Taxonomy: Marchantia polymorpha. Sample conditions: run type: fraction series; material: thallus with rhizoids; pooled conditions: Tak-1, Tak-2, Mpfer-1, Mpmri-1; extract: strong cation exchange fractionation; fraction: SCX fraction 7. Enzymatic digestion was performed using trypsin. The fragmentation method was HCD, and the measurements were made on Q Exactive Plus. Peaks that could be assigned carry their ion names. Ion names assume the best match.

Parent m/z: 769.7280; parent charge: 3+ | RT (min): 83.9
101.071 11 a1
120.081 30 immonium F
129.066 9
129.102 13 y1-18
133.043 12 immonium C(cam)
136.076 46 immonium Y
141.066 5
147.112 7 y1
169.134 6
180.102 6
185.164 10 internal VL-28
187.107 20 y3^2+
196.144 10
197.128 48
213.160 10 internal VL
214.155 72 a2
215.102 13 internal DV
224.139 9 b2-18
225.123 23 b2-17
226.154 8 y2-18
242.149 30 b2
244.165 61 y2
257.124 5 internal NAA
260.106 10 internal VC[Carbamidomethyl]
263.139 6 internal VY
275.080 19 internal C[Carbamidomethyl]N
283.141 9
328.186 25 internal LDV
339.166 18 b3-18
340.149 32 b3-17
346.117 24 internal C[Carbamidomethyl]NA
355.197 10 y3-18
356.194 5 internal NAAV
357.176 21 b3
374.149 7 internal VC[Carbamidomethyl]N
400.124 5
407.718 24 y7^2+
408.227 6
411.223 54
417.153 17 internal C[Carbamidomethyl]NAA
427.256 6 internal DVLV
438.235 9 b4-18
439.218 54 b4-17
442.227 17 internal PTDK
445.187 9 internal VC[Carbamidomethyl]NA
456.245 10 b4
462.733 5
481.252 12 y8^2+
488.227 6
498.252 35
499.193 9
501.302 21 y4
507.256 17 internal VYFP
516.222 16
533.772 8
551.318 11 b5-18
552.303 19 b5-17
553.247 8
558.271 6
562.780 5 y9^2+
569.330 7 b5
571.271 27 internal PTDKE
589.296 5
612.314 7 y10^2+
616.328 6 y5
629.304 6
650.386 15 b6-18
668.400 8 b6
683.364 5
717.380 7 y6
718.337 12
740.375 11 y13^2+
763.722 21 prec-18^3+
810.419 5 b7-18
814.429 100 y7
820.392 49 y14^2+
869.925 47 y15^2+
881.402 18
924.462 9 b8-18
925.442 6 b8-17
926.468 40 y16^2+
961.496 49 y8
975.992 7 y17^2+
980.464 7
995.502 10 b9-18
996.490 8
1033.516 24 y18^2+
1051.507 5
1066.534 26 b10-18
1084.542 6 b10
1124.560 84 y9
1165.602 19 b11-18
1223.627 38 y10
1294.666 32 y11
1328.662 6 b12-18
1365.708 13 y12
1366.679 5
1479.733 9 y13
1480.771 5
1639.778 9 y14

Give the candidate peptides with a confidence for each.
QLDVLVC[Carbamidomethyl]NAAVYFPTDKEPK (confidence 99%)

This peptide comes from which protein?
NADPH-protochlorophyllide oxidoreductase (AXG93_3825s1070, A0A176W842), residues 167 to 186.

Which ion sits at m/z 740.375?
At m/z 740.375: y13^2+, corresponding to the last 13 residues (NAAVYFPTDKEPK), charge 2+.